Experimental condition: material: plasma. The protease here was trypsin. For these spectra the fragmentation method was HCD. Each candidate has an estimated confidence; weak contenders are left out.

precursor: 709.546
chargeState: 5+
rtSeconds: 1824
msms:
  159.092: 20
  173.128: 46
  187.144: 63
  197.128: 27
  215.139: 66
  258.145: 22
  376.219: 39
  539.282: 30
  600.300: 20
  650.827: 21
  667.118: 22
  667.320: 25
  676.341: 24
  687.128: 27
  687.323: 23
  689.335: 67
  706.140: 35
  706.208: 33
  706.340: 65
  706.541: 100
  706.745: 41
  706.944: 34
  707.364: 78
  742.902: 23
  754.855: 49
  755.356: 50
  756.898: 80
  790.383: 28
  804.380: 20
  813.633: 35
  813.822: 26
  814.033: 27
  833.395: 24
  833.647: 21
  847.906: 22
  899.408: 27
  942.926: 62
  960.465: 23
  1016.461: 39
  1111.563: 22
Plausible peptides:
- LTVDKSRWQQGNVFSCSVMHEALHNHYTQK (prob. 0.90)
Modified residues: none
Chemical formula: C154H235N47O46S2
Calculated monoisotopic mass: 3542.6936 Da
Backbone bonds with an ion: 13 of 29
Observed mass: 3542.694 Da
Stretches of unproven order: L1-T2, V3-N12, S17-V18, H20-E21, A22-H24, T28-K30
Fragment annotation:
- imm(W), 159.092
- a2, 187.144
- b2-H2O, 197.128
- b2, 215.139
- y2-NH3, 258.145
- y3, 376.219
- y4, 539.282
- y5, 676.341
- y11^2, 689.335
- p-NH3^5, 706.140
- p-NH3^5 iso1, 706.340
- p-NH3^5 iso2, 706.541
- p-NH3^5 iso3, 706.745
- b12^2, 707.364
- y12^2, 754.855
- y12^2 iso1, 755.356
- b13^2, 756.898
- y6, 790.383
- y14^2, 847.906
- y15^2, 899.408
- y16^2, 942.926
- y17^2, 1016.461
- y9, 1111.563